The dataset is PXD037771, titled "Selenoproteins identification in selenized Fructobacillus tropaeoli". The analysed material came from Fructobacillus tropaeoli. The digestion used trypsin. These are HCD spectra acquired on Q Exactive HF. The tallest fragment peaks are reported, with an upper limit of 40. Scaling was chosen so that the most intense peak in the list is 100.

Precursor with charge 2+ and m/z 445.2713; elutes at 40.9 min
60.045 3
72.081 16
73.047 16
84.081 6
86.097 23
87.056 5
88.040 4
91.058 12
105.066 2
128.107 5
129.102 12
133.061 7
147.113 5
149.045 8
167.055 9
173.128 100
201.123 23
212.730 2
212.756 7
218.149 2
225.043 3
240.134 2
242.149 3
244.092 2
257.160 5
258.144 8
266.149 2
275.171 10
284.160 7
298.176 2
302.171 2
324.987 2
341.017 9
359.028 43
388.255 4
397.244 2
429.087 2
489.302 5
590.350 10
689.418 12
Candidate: SIVTTIQK
Confidence: 99%
Other possibilities: none
Elemental formula: C39H72N10O13
Calculated mass: 888.5280 Da
Error: +0.0 ppm
Matched intensity: 63%
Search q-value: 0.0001
Assignments:
* 147.113 = y1
* 275.171 = y2
* 388.255 = y3
* 489.302 = y4
* 590.350 = y5
* 689.418 = y6
* 201.123 = b2
* 129.102 = y1-H2O
* 257.160 = y2-H2O
* 258.144 = y2-NH3
* 60.045 = a1
* 173.128 = a2
* 242.149 = internal IQ
* 284.160 = internal VTT-H2O
* 302.171 = internal VTT
* 72.081 = Imm-V
* 84.081 = Imm-K-NH3
* 86.097 = Imm-L/I